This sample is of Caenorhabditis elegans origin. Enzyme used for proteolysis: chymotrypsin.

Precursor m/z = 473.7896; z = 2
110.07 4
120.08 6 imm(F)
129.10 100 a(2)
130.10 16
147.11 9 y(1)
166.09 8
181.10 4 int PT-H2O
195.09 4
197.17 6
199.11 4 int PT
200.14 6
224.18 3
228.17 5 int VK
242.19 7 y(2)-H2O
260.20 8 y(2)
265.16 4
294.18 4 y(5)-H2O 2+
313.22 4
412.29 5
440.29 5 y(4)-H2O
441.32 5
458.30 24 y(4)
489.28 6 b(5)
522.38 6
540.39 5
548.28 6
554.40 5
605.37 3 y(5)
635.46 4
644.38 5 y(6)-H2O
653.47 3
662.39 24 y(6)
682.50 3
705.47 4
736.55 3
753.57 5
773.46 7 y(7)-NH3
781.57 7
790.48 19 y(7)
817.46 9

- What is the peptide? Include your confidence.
  GVKGFPTLK
Confidence in the match: 99%
Alternatives: none in contention

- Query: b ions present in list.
  b5.

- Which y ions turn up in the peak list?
  y1, y2, y4, y5, y6 and y7.

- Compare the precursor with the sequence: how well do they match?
  Compared with the calculated m/z (473.7897), the error amounts to -0.1 ppm.

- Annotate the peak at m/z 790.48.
  Peak m/z 790.48 -> y(7): the last 7 residues (KGFPTLK), charge 1+.